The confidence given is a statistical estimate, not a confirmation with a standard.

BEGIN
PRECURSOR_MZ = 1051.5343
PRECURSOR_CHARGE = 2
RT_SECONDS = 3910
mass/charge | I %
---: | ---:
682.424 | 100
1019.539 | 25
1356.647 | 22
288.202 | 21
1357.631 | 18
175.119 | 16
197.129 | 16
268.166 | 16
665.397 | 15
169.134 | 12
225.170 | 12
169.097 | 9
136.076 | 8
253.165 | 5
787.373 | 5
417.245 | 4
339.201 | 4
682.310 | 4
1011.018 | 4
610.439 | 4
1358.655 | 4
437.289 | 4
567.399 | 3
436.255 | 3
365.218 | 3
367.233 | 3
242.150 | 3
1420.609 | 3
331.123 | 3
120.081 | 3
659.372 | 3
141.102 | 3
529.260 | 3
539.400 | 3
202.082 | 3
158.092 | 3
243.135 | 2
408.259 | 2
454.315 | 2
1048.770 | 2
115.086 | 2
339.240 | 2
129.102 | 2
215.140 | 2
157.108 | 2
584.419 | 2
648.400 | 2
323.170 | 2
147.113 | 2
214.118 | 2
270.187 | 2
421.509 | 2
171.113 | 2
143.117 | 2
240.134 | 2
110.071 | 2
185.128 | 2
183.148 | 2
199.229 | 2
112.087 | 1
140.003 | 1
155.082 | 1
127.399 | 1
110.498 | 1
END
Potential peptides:
  RLLALDPMM(+15.99)EQEIEEIR (possible, 50%)
  RLLALDPM(+15.99)MEQEIEEIR (possible, 40%)
Too few site-determining ions to place the modification firmly.
Protein's organism: Homo sapiens
Matched peaks, taking the likeliest candidate: {"112.09": "imm(R-NH3)", "157.11": "y1-H2O", "158.09": "y1-NH3", "175.12": "y1", "185.13": "internal LA", "215.14": "internal EI-CO", "243.14": "internal EI", "253.17": "b2-NH3", "288.20": "y2", "417.25": "y3", "437.29": "b4-NH3", "454.32": "b4", "529.26": "y4-NH3", "539.40": "a5", "567.40": "b5", "659.37": "y5", "665.40": "b6-NH3", "682.42": "b6", "1019.54": "parent-CH4SO++", "1356.65": "y11-CH4SO"}

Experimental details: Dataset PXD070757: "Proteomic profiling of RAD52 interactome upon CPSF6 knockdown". The material is from Homo sapiens. Experimental condition: strain: HEK293T; material: cells; genotype: control shRNA; treatment: RAD52-FLAG bait; extract: anti-FLAG immunoprecipitation. Digestion was done with trypsin. Spectra from Q Exactive, fragmentation method HCD.